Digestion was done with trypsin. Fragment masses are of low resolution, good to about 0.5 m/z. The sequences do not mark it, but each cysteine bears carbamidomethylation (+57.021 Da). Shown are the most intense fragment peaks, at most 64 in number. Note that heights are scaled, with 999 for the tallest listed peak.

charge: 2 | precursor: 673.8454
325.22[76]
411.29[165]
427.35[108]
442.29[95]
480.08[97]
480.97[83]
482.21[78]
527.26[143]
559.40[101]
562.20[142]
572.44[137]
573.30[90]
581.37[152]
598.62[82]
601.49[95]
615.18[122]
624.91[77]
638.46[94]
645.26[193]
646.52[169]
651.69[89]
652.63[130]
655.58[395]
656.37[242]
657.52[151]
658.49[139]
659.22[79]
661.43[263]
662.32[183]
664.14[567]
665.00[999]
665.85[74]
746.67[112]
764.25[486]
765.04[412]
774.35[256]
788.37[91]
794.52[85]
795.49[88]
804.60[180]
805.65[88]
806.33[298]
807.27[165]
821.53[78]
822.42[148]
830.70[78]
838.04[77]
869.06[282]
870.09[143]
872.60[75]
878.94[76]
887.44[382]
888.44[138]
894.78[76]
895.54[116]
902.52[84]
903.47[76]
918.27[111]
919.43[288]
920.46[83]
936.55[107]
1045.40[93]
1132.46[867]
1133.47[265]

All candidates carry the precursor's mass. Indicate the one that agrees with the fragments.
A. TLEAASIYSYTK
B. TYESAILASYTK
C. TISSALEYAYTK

C = TISSALEYAYTK. Ion types: b and y; matched: 6 for A, 5 for B and 10 for C.

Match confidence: 0.99
Peak labels:
y3 411.29
b5-H2O 442.29
y5 645.26
prec-H2O 2+ 665.00
y6 774.35
y7 887.44
y7 M+1 888.44
b9 936.55
y9 1045.40
y10 1132.46
y10 M+1 1133.47